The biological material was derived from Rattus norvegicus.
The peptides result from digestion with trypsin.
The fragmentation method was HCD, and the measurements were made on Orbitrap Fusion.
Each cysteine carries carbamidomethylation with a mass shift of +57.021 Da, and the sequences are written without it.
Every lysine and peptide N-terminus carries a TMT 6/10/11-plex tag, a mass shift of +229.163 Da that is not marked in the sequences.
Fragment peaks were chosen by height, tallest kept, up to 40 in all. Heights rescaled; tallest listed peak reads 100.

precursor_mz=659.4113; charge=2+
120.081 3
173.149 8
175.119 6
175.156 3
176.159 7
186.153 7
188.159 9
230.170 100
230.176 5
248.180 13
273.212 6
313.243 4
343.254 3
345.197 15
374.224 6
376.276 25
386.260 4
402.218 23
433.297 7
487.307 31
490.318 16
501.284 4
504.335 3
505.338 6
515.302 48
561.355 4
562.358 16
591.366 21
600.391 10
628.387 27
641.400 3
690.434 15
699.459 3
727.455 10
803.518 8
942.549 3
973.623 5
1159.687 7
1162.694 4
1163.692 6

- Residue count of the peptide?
  9 residues in total.

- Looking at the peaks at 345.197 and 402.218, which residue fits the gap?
  The distance between the peaks is 57.021, which fits the residue mass of glycine (G), 57.021.

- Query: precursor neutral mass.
  1316.808 Da, the result of (m/z minus 1.00728) times 2.

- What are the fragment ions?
  230.170 = intact tag; 345.197 = b_1; 374.224 = a_2; 376.276 = y_1; 402.218 = b_2; 433.297 = y_2; 490.318 = y_3; 515.302 = b_3; 591.366 = y_4; 600.391 = a_4; 628.387 = b_4; 690.434 = y_5; 699.459 = a_5; 727.455 = b_5; 803.518 = y_6; 942.549 = b_8; 973.623 = y_8

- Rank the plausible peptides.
  DGLIVTGGK, almost certain

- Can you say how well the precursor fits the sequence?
  +0.8 ppm, based on a calculated m/z of 659.4107.

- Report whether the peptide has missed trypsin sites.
  Missed cleavages: none.

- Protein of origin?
  Echinoderm microtubule-associated protein-like 5 (Eml5, Q6ED65), residues 1622 to 1630 (not unique: other genes encoding it, 2).

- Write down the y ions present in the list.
  y1, y2, y3, y4, y5, y6 and y8.